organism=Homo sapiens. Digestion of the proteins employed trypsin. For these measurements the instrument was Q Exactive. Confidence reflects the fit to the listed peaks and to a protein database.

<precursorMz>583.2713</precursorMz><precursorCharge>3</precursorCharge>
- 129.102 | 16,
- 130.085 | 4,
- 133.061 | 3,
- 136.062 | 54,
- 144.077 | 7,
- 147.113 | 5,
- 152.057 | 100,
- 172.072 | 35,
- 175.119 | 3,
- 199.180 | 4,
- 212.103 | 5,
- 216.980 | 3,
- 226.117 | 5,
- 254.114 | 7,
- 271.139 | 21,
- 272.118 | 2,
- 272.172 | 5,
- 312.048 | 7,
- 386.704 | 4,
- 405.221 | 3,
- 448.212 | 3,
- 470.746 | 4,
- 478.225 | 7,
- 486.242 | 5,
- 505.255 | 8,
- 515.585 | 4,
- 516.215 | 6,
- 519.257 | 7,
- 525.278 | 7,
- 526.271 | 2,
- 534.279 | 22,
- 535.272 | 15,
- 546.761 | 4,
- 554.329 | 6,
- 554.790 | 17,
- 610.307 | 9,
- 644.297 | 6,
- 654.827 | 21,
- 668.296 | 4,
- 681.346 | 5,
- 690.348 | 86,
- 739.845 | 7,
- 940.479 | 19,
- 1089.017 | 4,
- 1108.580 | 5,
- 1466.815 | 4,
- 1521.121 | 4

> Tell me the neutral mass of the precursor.
1746.792 Da, where the mass equals 3 times (m/z − 1.00728).

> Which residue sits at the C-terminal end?
R = arginine.

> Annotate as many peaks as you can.
175.119 y1 +R; 272.172 y2 +P; 644.297 y5 +EEN; 386.704 y6++ +K; 940.479 y8 +PA; 470.746 y8++; 668.296 y11++ +EVS[Phospho]; 172.072 b2 +NG; 271.139 b3 +V; 505.255 y9-H3PO4++; 1108.580 y10-H3PO4; 554.790 y10-H3PO4++; 654.827 y12-H3PO4++; 690.348 y13-H3PO4++; 254.114 b3-NH3; 144.077 a2; 212.103 internal-NP

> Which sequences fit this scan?
NGVAAEVS[Phospho]PAKEENPR [0.99]

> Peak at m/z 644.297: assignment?
The ion observed at m/z 644.297 is y5. It represents the last 5 residues (EENPR), charge 1+.